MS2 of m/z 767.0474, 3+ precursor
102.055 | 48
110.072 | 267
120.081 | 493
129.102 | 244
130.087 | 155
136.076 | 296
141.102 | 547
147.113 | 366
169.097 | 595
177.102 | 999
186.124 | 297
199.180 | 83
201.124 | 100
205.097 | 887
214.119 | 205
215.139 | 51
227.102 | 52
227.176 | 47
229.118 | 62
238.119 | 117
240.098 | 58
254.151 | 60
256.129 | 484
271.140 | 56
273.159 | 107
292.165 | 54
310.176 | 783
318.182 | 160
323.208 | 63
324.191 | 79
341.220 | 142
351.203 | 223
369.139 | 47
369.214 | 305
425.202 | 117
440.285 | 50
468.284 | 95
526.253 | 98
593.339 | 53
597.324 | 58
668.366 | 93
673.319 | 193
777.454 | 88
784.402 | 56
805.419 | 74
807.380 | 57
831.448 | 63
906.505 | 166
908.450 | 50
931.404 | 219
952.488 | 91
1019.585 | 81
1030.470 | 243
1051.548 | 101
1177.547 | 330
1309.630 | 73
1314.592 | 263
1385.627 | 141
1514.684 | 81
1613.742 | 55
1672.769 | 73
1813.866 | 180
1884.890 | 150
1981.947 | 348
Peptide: GFIPASLVEAHFVE[Methyl]DFTDYK, 60% / GFIPASLVEAHFVED[Methyl]FTDYK, 30%
The doubt is over which residue is modified.
Protein match: Small ribosomal subunit protein bS1 homolog (ypfD, P38494); Residues: 125-144; Species: Bacillus subtilis; Measured neutral mass: 2298.120 Da
Peak annotations under the best match: y1 = 147.113, y2 = 310.176, y3 = 425.202, y4 = 526.253, y5 = 673.319, y7 = 931.404, y8 = 1030.470, y9 = 1177.547, y10 = 1314.592, y11 = 1385.627, y12 = 1514.684, y13 = 1613.742, y13 2+ = 807.380, y15 = 1813.866, y16 = 1884.890, y17 = 1981.947, b2 = 205.097, b3 = 318.182, y1-H2O = 129.102, y1-NH3 = 130.087, y2-H2O = 292.165, b7-H2O = 668.366, a2 = 177.102, int(PA-CO) = 141.102, int(PA) = 169.097, int(SL) = 201.124, int(VE) = 229.118, int(PAS-H2O) = 238.119, int(PAS) = 256.129, int(IPAS) = 369.214, int(PASLV) = 468.284, int(PASLVE) = 597.324, imm(E) = 102.055, imm(H) = 110.072, imm(F) = 120.081, imm(Y) = 136.076

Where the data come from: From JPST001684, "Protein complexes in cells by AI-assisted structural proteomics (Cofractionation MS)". Species sampled: Bacillus subtilis subsp. subtilis str. 168. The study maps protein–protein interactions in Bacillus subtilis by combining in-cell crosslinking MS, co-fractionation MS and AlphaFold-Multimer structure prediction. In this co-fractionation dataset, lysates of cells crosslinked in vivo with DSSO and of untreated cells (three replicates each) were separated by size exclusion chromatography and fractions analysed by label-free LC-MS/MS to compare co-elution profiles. Sample conditions: strain: 168. Enzyme used for proteolysis: trypsin. Analysis was carried out on Q Exactive.